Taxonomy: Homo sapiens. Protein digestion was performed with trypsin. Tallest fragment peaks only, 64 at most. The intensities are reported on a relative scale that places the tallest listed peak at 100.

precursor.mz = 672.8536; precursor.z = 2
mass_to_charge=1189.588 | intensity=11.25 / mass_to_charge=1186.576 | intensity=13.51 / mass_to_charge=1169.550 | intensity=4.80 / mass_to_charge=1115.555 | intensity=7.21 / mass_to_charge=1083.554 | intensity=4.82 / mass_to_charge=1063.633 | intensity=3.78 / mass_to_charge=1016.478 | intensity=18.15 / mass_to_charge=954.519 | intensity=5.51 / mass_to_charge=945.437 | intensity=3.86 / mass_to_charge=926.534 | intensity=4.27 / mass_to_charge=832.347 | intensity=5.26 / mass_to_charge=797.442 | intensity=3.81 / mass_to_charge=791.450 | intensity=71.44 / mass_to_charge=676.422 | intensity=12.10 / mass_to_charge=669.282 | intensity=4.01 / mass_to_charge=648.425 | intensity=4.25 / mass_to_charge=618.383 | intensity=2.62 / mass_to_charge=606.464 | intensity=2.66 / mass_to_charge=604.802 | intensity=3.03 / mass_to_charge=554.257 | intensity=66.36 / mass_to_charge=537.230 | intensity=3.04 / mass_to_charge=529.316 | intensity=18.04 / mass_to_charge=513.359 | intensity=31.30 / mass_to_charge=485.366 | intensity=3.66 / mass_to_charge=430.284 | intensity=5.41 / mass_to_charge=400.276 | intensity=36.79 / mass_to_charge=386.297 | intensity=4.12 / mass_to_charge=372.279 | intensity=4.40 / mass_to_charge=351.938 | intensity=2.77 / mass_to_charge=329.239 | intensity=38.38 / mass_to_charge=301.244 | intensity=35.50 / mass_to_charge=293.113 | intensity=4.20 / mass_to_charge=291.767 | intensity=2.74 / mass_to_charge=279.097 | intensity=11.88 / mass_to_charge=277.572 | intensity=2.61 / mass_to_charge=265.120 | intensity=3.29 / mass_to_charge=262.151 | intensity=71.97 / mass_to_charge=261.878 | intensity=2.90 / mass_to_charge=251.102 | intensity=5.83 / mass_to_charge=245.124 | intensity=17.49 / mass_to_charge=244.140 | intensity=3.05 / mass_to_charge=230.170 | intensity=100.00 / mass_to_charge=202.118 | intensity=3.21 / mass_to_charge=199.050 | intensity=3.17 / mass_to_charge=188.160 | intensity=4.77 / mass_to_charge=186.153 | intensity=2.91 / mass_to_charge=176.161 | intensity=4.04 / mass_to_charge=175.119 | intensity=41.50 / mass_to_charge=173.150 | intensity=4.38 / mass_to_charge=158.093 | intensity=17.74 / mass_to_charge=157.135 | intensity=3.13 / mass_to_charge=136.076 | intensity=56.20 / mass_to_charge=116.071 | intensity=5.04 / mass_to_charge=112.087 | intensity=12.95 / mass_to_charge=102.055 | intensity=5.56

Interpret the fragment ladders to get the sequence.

The precursor's neutral mass is 1343.693 Da, given m/z 672.8536 and charge 2+.

y ions: C-terminus first, starting mass water plus a proton (19.018):
y1 175.119: +156.101 = R
y2 262.151: +87.032 = S
y4 554.257: +292.106 = a mass that would fit E + Y
y5 669.282: +115.025 = D
y6 832.347: +163.065 = Y
y7 945.437: +113.090 = L/I
y8 1016.478: +71.041 = A
The gap from the last y ion to the whole peptide (MH+) is 328.22, which corresponds to V with the terminal +229.16

The b series goes from the N-terminus, and its starting value is a proton (1.007):
b1 329.239: +328.232 = V with the terminal +229.16
b2 400.276: +71.037 = A
b3 513.359: +113.083 = L/I
b4 676.422: +163.063 = Y
b5 791.450: +115.028 = D
b6 954.519: +163.069 = Y
b7 1083.554: +129.035 = E
Whole peptide (MH+, less water) minus the last b ion: 243.14 = a mass that would fit R + S

Calculated mass 1343.692 Da; matched peptide (+229.16)-VALYDYESR. The steps do not tell L from I, so the letters chosen there are not shown by the ladders.

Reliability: 0.99
Peak assignments:
y1 175.119
y2 262.151
y4 554.257
y5 669.282
y6 832.347
y7 945.437
y8 1016.478
b1 329.239
b2 400.276
b3 513.359
b4 676.422
b5 791.450
b6 954.519
b7 1083.554
y1-NH3 158.093
y2-H2O 244.140
y2-NH3 245.124
y4-NH3 537.230
a1 301.244
a2 372.279
a3 485.366
a4 648.425
internal YD-CO 251.102
internal YE-CO 265.120
internal YD 279.097
internal YE 293.113
imm(E) 102.055
imm(R-NH3) 112.087
imm(Y) 136.076
whole tag 230.170